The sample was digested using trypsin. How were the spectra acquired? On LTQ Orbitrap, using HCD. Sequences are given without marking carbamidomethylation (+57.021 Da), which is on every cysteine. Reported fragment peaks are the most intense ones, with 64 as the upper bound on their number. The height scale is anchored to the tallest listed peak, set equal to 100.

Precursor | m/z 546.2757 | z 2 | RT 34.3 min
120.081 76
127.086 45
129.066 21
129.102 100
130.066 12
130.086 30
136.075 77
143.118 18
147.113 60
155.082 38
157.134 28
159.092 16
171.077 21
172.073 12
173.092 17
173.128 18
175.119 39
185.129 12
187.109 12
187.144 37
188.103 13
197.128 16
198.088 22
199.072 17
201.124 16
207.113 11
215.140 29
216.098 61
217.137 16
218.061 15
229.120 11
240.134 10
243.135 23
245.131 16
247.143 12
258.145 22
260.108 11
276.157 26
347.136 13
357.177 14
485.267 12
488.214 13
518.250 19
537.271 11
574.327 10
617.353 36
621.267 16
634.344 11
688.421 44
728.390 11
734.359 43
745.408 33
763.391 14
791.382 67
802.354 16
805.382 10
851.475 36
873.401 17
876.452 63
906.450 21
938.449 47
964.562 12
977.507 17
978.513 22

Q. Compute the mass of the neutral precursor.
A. 1090.537 Da. Working: subtract the proton mass 1.00728 from the m/z, then multiply by 2.

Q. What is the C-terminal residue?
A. Lysine, symbol K.

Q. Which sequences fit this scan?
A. TNMQDLIEK
How sure: secure

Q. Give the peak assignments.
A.
ion	m/z
y1-H2O	129.102
y1-NH3	130.086
y1	147.113
a2	188.103
b2-H2O	198.088
b2-NH3	199.072
b2	216.098
y2-H2O	258.145
y2	276.157
b3	347.136
int. QDL	357.177
precursor-H2O++	537.271
y5	617.353
y6-NH3	728.390
y6	745.408
y7	876.452

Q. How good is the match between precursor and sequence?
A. m/z (calc) = 546.2737; error = +3.6 ppm.

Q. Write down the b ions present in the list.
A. b2 and b3.